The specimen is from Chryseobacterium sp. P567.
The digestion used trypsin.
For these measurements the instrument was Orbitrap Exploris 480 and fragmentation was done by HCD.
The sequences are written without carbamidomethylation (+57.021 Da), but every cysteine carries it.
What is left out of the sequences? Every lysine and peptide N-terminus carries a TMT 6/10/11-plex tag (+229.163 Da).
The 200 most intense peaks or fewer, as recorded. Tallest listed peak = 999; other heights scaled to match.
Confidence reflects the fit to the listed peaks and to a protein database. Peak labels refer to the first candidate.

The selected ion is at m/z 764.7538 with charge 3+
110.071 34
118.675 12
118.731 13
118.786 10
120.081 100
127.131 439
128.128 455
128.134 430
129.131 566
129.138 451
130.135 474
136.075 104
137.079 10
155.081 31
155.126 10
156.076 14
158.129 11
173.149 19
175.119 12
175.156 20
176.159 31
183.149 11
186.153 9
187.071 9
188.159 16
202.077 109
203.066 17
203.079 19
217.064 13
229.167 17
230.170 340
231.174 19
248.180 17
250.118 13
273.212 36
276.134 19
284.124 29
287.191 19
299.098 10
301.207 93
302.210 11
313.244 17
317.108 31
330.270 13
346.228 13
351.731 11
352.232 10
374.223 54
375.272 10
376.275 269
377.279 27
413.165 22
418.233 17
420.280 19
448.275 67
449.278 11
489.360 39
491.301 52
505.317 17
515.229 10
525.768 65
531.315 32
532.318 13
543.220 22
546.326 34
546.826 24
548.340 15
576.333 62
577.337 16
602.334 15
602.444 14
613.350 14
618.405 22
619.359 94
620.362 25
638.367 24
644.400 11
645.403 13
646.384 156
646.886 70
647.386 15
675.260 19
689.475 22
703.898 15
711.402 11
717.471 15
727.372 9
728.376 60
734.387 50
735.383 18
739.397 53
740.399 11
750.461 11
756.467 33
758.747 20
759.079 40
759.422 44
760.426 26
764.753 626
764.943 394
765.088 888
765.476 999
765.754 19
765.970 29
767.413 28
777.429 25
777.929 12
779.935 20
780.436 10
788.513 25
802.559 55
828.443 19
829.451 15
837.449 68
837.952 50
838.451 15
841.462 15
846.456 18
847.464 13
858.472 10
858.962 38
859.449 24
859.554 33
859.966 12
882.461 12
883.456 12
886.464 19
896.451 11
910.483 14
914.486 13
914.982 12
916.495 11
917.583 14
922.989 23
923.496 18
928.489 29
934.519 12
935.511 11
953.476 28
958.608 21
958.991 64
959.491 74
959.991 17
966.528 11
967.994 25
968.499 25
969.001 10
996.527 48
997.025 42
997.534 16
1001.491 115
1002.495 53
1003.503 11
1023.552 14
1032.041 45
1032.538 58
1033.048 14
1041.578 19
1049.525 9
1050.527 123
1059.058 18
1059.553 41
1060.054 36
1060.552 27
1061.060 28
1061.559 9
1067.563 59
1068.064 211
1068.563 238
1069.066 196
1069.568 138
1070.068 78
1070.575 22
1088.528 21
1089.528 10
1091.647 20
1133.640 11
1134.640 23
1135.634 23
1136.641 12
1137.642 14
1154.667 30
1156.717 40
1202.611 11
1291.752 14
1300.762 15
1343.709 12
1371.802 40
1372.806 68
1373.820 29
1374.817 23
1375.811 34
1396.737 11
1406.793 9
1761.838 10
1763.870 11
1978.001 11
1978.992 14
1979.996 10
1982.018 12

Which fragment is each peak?
120.081  F immonium
127.131  tag reporter
128.128  tag reporter
128.134  tag reporter
129.131  tag reporter
129.138  tag reporter
130.135  tag reporter
136.075  Y immonium
137.079  Y immonium M+1
203.066  int(DS)
230.170  intact tag
231.174  intact tag M+1
273.212  a1
276.134  int(FQ)
301.207  b1
302.210  b1 M+1
376.275  y1
377.279  y1 M+1
420.280  a2
448.275  b2
449.278  b2 M+1
491.301  y2
546.326  y5²⁺
546.826  y5²⁺ M+1
548.340  a3
576.333  b3
577.337  b3 M+1
602.334  y3-NH3
619.359  y3
620.362  y3 M+1
646.384  y7²⁺
646.886  y7²⁺ M+1
647.386  y7²⁺ M+2
703.898  y8²⁺
711.402  a4
734.387  y4
739.397  b4
740.399  b4 M+1
758.747  p-H2O³⁺
759.079  p-NH3³⁺
764.753  p³⁺
765.088  p³⁺ M+1
777.429  y9²⁺
777.929  y9²⁺ M+1
779.935  b9²⁺
780.436  b9²⁺ M+1
828.443  b10-H2O²⁺
837.449  b10²⁺
837.952  b10²⁺ M+1
838.451  b10²⁺ M+2
858.472  a5
858.962  y10²⁺
886.464  b5
914.486  y11-NH3²⁺
914.982  y11-NH3²⁺ M+1
922.989  y11²⁺
923.496  y11²⁺ M+1
958.991  b12²⁺
959.491  b12²⁺ M+1
959.991  b12²⁺ M+2
996.527  y12²⁺
997.025  y12²⁺ M+1
997.534  y12²⁺ M+2
1001.491  b6
1002.495  b6 M+1
1003.503  b6 M+2
1088.528  b7
1089.528  b7 M+1
1091.647  y5
1291.752  y7
1406.793  y8

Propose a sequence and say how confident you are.
AFQYFDSIKDQDK (99%)

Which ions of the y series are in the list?
y1, y2, y3, y4, y5, y7, y8, y9, y10, y11 and y12.

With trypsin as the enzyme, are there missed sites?
The sequence shows 1: after K9.

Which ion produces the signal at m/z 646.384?
Ion y7²⁺ is the peak at m/z 646.384: the last 7 residues (SIKDQDK), charge 2+.

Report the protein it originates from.
Tetratricopeptide repeat protein (EU348_00025, A0A411DH07, Chryseobacterium indologenes), residues 197 to 209.